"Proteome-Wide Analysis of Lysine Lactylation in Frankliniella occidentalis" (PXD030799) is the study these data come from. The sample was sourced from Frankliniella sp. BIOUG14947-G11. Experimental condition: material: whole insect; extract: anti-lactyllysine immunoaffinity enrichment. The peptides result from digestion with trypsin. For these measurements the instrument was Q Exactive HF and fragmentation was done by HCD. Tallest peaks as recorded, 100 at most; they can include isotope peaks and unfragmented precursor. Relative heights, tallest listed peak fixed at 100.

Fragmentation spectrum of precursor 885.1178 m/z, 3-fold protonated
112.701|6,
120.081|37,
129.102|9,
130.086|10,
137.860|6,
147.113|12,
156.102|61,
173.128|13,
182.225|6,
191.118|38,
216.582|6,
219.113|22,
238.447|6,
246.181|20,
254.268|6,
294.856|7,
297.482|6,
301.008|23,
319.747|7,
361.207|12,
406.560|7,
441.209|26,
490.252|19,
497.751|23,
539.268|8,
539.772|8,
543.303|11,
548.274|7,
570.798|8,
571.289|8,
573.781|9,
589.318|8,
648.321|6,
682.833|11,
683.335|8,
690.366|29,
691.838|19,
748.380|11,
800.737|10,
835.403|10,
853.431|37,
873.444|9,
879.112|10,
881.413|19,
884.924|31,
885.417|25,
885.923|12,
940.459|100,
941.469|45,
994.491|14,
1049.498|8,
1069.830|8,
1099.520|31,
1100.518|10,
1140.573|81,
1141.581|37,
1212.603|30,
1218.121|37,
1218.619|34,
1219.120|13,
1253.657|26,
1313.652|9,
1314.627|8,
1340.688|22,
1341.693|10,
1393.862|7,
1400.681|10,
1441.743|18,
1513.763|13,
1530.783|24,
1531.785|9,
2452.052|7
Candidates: {"AFPARPENSELTSLK(+72.02)SYTVEDVK": 0.90}
Share of listed intensity explained: 64%; Backbone bonds with an ion: 15 of 22
Assigned peaks: imm(F) = 120.081 | y1-H2O = 129.102 | y1-NH3 = 130.086 | y1 = 147.113 | a2 = 191.118 | b2 = 219.113 | y2 = 246.181 | y3 = 361.207 | y4 = 490.252 | b5 = 543.303 | y9²⁺ = 570.798 | y5 = 589.318 | b12-H2O²⁺ = 648.321 | y6 = 690.366 | b13-H2O²⁺ = 691.838 | b14-H2O²⁺ = 748.380 | y7 = 853.431 | precursor-H2O³⁺ = 879.112 | y8 = 940.459 | y8 iso1 = 941.469 | b10 = 1099.520 | b10 iso1 = 1100.518 | y9 = 1140.573 | y9 iso1 = 1141.581 | b11 = 1212.603 | y21²⁺ = 1218.121 | y21²⁺ iso1 = 1218.619 | y21²⁺ iso2 = 1219.120 | y10 = 1253.657 | b12 = 1313.652 | y11 = 1340.688 | y11 iso1 = 1341.693 | b13 = 1400.681 | y12 = 1441.743 | b14 = 1513.763